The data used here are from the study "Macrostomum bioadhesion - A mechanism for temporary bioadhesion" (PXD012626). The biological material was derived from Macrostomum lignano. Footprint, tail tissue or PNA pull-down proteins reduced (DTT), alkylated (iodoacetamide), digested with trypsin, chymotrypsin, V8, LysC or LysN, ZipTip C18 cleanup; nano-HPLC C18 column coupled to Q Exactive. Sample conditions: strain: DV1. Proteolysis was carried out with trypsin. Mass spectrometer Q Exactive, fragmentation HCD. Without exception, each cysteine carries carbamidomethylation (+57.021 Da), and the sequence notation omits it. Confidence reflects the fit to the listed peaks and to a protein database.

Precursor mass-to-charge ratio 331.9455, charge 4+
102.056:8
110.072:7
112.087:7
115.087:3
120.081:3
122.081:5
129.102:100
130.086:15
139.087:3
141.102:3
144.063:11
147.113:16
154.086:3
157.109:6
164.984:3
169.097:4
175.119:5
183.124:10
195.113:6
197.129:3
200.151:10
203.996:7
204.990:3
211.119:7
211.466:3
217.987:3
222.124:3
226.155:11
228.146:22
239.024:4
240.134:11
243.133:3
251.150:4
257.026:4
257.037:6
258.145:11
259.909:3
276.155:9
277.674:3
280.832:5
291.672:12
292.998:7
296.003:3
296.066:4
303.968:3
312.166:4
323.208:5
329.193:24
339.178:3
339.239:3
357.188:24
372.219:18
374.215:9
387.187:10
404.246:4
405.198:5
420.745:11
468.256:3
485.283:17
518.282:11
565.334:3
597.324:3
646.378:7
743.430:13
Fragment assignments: 102.056 is immonium E, 112.087 is immonium R-NH3, 129.102 is y1-H2O, 130.086 is y1-NH3, 147.113 is y1, 195.113 is internal PP, 200.151 is a2, 211.119 is b2-NH3, 226.155 is internal KP, 228.146 is b2, 243.133 is internal LE, 258.145 is y2-H2O, 276.155 is y2, 280.832 is y7^3+, 291.672 is b5^2+, 323.208 is internal KPP, 329.193 is a3, 339.178 is b3-H2O, 339.239 is internal PKL, 357.188 is b3, 372.219 is y6^2+, 387.187 is y3-H2O, 404.246 is b7^2+, 405.198 is y3, 420.745 is y7^2+, 468.256 is b4-NH3, 485.283 is b4, 518.282 is y4, 565.334 is internal PPKLE, 597.324 is internal PKLEE, 646.378 is y5, 743.430 is y6
Candidates:
1. RAEKPPKLEEK	99%
Modifications: none | Calculated monoisotopic mass: 1323.7510 Da | Precursor error: +1.4 ppm | Cleavages seen: 9 of 10 | Order not fixed by the main ion series: R1-A2